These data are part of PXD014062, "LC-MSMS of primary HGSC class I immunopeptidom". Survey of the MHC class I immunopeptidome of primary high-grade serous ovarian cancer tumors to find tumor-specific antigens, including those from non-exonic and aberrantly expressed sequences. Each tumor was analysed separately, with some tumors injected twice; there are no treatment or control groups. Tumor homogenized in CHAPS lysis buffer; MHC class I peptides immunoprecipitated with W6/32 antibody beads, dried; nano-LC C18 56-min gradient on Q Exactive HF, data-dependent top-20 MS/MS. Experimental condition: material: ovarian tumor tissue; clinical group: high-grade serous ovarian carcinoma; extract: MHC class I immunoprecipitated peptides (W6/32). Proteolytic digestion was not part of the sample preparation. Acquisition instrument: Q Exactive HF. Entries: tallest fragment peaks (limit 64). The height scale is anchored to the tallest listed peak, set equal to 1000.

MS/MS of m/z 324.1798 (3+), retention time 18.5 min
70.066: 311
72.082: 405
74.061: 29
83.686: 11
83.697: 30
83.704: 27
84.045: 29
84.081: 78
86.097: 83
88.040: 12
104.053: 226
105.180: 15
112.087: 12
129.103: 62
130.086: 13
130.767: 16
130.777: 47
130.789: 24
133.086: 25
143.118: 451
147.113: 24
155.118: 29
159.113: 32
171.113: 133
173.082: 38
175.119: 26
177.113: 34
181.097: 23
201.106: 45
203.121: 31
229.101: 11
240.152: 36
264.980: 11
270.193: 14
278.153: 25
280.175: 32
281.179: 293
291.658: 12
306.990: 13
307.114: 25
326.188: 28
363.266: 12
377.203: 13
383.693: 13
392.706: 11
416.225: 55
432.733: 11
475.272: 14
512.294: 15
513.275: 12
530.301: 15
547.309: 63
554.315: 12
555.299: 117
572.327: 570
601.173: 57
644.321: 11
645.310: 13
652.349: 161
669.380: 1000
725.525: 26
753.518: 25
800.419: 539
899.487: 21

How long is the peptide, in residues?
It has 9 residues.

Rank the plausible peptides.
1. AVMPPGRSR (prob. 99%)

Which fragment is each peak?
175.119	y1
475.272	y4
572.327	y5
669.380	y6
800.419	y7
899.487	y8
171.113	b2
554.315	y5-H2O
555.299	y5-NH3
278.153	y5-NH3^2
652.349	y6-NH3
326.188	y6-H2O^2
143.118	a2
201.106	internal-MP-CO
229.101	internal-MP
70.066	imm. P
72.082	imm. V
104.053	imm. M
112.087	imm. R-NH3

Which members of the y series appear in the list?
y1, y4, y5, y6, y7 and y8.

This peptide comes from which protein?
Epidermal growth factor receptor kinase substrate 8-like protein 1 (EPS8L1, Q8TE68), residues 109 to 117.

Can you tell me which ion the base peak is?
The ion observed at m/z 669.380 is y6. It represents the last 6 residues (PPGRSR), charge 1+.